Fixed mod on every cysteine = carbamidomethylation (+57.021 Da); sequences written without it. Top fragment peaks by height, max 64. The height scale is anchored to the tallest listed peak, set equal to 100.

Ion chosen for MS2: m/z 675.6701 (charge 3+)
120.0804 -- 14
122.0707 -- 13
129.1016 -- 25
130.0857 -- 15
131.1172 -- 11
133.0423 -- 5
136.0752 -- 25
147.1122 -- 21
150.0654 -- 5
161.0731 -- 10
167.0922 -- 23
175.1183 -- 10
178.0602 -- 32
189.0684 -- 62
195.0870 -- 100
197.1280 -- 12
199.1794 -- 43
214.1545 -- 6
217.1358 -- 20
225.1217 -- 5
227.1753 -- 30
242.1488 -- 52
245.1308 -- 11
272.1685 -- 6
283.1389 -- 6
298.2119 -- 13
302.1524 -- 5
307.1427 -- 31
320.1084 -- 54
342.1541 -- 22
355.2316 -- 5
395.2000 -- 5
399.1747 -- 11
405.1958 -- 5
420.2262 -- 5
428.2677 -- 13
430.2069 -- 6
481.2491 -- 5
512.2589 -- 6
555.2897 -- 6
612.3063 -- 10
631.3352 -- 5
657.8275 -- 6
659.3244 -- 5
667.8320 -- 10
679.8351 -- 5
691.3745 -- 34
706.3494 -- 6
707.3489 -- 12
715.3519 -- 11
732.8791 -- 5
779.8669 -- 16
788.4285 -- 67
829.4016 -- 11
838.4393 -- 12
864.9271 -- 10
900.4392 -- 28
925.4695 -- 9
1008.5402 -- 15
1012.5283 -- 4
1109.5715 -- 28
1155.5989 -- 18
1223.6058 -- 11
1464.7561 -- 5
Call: MGMIQLQNPSHPTGLLCK
Confidence in the match: 99%
Precursor mass error: -6.0 ppm
Share of listed intensity explained: 38%
Bonds covered: 11 of 17
Taxon: Mus musculus
Precursor neutral mass: 2023.988 Da
Stretches of unproven order: M1-G2, I4-Q5, L6-Q7, S10-H11, T13-L15
Peak annotations: 788.43 (y7), 189.07 (b2), 320.11 (b3), 691.37 (y6), 307.14 (y2), 1109.57 (y10), 129.10 (y1-H2O), 147.11 (y1), 130.09 (y1-NH3), 1223.61 (y11), 612.31 (y11^2+), 161.07 (a2), 555.29 (y10^2+), 430.21 (internal GMIQ), 133.04 (C(cam) immonium), 302.15 (internal GMI), 355.23 (internal IQL), 1464.76 (y13), 420.23 (y3), 732.88 (y13^2+), 1012.53 (y9)

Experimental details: The sample was prepared from Mus musculus. Recorded for this sample: material: male germ cells; fraction: fraction 5. The sample was digested using trypsin. Measured on Q Exactive HF (HCD).